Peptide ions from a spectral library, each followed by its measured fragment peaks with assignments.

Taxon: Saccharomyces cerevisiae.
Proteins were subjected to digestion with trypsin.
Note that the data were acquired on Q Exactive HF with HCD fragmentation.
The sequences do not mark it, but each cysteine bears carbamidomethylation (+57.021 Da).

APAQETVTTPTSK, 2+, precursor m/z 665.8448
101.071 = 14 immonium Q
102.055 = 8 immonium E
110.072 = 100
120.081 = 15
127.087 = 23
129.102 = 38 y1-H2O
130.086 = 16 y1-NH3
133.061 = 20
136.076 = 22
141.102 = 49 a2
147.113 = 28 y1
169.097 = 60 b2
173.129 = 13 internal TV-CO
175.119 = 9
200.103 = 9 internal AQ
201.123 = 14 internal TV
215.102 = 8
217.082 = 8
219.149 = 8
230.078 = 9
233.114 = 16
234.146 = 17 y2
240.134 = 15 b3
247.104 = 9
252.109 = 16
257.160 = 8
258.108 = 9 internal QE
284.170 = 8
297.156 = 25 internal PAQ
361.168 = 7
368.193 = 13 b4
414.237 = 8 y4-H2O
423.197 = 9
426.197 = 15 internal PAQE
431.189 = 8
432.245 = 61 y4
481.711 = 15
490.717 = 12
497.236 = 8 b5
509.236 = 8
527.244 = 16 internal PAQET
532.236 = 33
533.296 = 12 y5
537.282 = 14 y10-H2O²⁺
541.243 = 20
555.233 = 22
621.815 = 9 y12-NH3²⁺
630.327 = 32 y12²⁺
634.344 = 25 y6
673.764 = 8
733.412 = 12 y7
810.365 = 7
834.458 = 33 y8
906.464 = 12
907.464 = 16
963.499 = 35 y9
980.436 = 9
1045.531 = 9
1063.459 = 7
1074.532 = 9 y10-NH3
1081.476 = 24
1091.562 = 16 y10
1099.479 = 10
1162.599 = 25 y11
Probability correct: 99%

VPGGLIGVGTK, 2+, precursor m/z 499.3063
110.072 = 16
120.081 = 9
127.087 = 4 internal PG-CO
129.102 = 15 y1-H2O
130.087 = 7 y1-NH3
136.076 = 14
141.102 = 3
143.081 = 4
143.118 = 3 internal GL-CO
147.113 = 12 y1
155.082 = 10 internal PG
157.097 = 3 internal GV
159.091 = 3
159.113 = 7
169.097 = 3
169.134 = 14 a2
171.076 = 4
171.113 = 3 internal GL
173.128 = 12
175.119 = 8
183.149 = 9
187.108 = 4
188.102 = 6
197.129 = 7 b2
199.180 = 3
201.123 = 5
204.134 = 3
211.145 = 4
212.103 = 7 internal PGG
214.155 = 5
215.139 = 6
216.097 = 4
226.118 = 3
297.192 = 7
305.182 = 9 y3
325.187 = 10 internal PGGL
373.222 = 5
392.240 = 8 y9-H2O²⁺
438.272 = 4 internal PGGLI
440.768 = 3 y10-H2O²⁺
441.281 = 4
443.239 = 4
449.772 = 100 y10²⁺
461.273 = 17 y5
486.306 = 3
573.335 = 19
574.357 = 15 y6
586.331 = 7
594.362 = 3 b7
630.313 = 3
667.346 = 4
679.377 = 3
686.420 = 9
687.435 = 3 y7
720.363 = 3
744.463 = 15 y8
770.422 = 4
783.474 = 33 y9-H2O
801.483 = 61 y9
810.403 = 3
814.405 = 3
816.434 = 5
887.474 = 7
898.539 = 15 y10
Probability correct: 99%

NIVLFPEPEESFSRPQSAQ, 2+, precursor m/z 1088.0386
120.081 = 3 immonium F
129.102 = 2
147.077 = 2 y1
185.166 = 2 internal IV-CO
199.108 = 5 internal PE-CO
200.140 = 23 a2
204.135 = 2
213.160 = 7 internal IV
227.102 = 12 internal PE
228.134 = 41 b2
262.119 = 3
299.208 = 4 a3
310.174 = 3 b3-NH3
319.163 = 2
323.208 = 2
327.203 = 74 b3
328.152 = 2
330.184 = 3
340.189 = 2
341.219 = 2
360.228 = 2 internal VLF
374.171 = 3 internal FPE
375.204 = 10
412.292 = 2 a4
423.262 = 3 b4-NH3
429.251 = 6
440.288 = 33 b4
460.291 = 3
472.278 = 4
474.273 = 8
488.289 = 4
530.257 = 5 y5
542.335 = 5
559.362 = 4 a5
566.367 = 7
570.332 = 4 b5-NH3
587.360 = 6 b5
681.819 = 11 y12²⁺
686.362 = 2 y6
773.387 = 4 y7
794.866 = 10 y14²⁺
805.933 = 4
868.402 = 10 y15²⁺
913.464 = 2
920.455 = 3 y8
978.380 = 2
1007.492 = 8 y9
1059.472 = 3
1060.506 = 2
1136.532 = 6 y10
1216.558 = 2
1354.658 = 2
1362.632 = 35 y12
1370.783 = 3
1371.806 = 2
1442.660 = 3
1491.673 = 5 y13
1570.725 = 3 y14-H2O
1571.705 = 5 y14-NH3
1572.735 = 3
1588.727 = 100 y14
1610.873 = 2
1735.798 = 22 y15
1848.893 = 7 y16
Probability correct: 99%

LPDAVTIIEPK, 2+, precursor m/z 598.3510
101.071 = 7
120.081 = 42
129.103 = 15 y1-H2O
130.086 = 2 y1-NH3
136.076 = 16
147.113 = 8 y1
157.097 = 12
182.081 = 7
183.149 = 7 a2
185.092 = 5
192.102 = 5
193.097 = 5
201.123 = 2
207.113 = 2
211.144 = 4 b2
211.873 = 4
211.928 = 2
213.087 = 15
215.139 = 3
225.160 = 8
226.155 = 11 y2-H2O
227.176 = 2
233.165 = 22
237.124 = 100
244.166 = 78 y2
259.144 = 3
261.160 = 17
265.118 = 23
270.181 = 49
276.135 = 8
284.124 = 17 internal PDA
318.181 = 5
326.171 = 4 b3
329.149 = 42
336.155 = 3
337.188 = 3
355.198 = 15 y3-H2O
359.194 = 5
361.224 = 4
373.209 = 4 y3
383.193 = 8 internal PDAV
389.213 = 7
397.210 = 4 b4
413.240 = 3
430.231 = 4
457.274 = 2
466.231 = 3
474.308 = 3
482.261 = 3
484.242 = 3 internal PDAVT
486.294 = 4 y4
502.304 = 5
541.809 = 18 y10²⁺
573.340 = 2
579.312 = 4 b6-H2O
656.400 = 6
688.368 = 6
700.425 = 16 y6
799.494 = 7 y7
860.486 = 11
870.530 = 10 y8
931.527 = 24
985.556 = 18 y9
1082.613 = 5 y10
Probability correct: 99%

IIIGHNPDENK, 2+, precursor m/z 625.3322
101.071 = 6
102.055 = 8 immonium E
110.072 = 42 immonium H
120.081 = 12
129.102 = 92 y1-H2O
130.086 = 18 y1-NH3
133.043 = 10
136.076 = 17
143.118 = 33 internal IG-CO
147.113 = 27 y1
159.077 = 9
171.113 = 21 internal IG
175.119 = 13
189.087 = 6
195.090 = 9 internal GH
199.180 = 100 a2
200.103 = 7
201.087 = 6
219.149 = 9
223.108 = 19
226.119 = 10
227.175 = 58 b2
228.134 = 6
240.134 = 16
244.129 = 7 y2-NH3
245.076 = 6 internal DE
252.109 = 14 internal HN
258.145 = 17
261.156 = 26 y2
282.144 = 9
308.171 = 12 internal IGH
309.130 = 12 internal GHN
311.172 = 16
329.183 = 11
360.102 = 9
372.188 = 11 y3-H2O
389.169 = 6
390.200 = 9 y3
422.214 = 19 internal IGHN
427.194 = 16 y7²⁺
450.219 = 6
455.704 = 17 y8²⁺
506.345 = 7 a5
512.247 = 31 y9²⁺
534.341 = 6 b5
568.788 = 12 y10²⁺
588.263 = 7
602.278 = 51 y5
603.274 = 7
606.303 = 6
634.298 = 6
648.385 = 14 b6
677.344 = 7
699.292 = 6 y6-NH3
716.324 = 29 y6
763.337 = 7
790.330 = 8
792.365 = 11
853.381 = 10 y7
893.373 = 7 y8-NH3
910.402 = 29 y8
920.428 = 9
1006.463 = 6 y9-NH3
1023.485 = 35 y9
Probability correct: 99%

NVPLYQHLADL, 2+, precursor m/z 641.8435
110.072 = 6 immonium H
120.081 = 31
127.087 = 8
129.102 = 13
130.065 = 5
132.102 = 5 y1
136.076 = 14 immonium Y
141.102 = 21
147.113 = 5
155.082 = 4
159.092 = 14
169.097 = 21
173.093 = 4
175.120 = 7
182.081 = 7
183.149 = 27
186.124 = 100 a2
197.129 = 5
201.087 = 5
201.123 = 6
204.135 = 5
211.144 = 15
214.119 = 19 b2
216.098 = 4
226.119 = 6
228.134 = 6
247.129 = 7 y2
251.151 = 7
313.151 = 4
320.166 = 9
326.118 = 4
341.183 = 5
376.708 = 9
412.223 = 7
429.187 = 6 internal YQH
437.213 = 4 internal HLAD
469.741 = 16
502.270 = 6 internal PLYQ
531.290 = 4
535.288 = 9 y9²⁺
542.273 = 7 internal LYQH
568.309 = 13 y5
611.330 = 7
613.312 = 5
639.325 = 19 internal PLYQH
644.374 = 7
655.328 = 5
704.848 = 5
724.420 = 4
728.336 = 5
740.367 = 6
742.352 = 13
752.411 = 14 internal PLYQHL
757.457 = 10
775.889 = 6
823.444 = 9
855.438 = 4
859.430 = 9 y7
870.543 = 11
938.475 = 9
969.440 = 4
972.515 = 4 y8
1069.569 = 14 y9
1113.661 = 7
Probability correct: 99%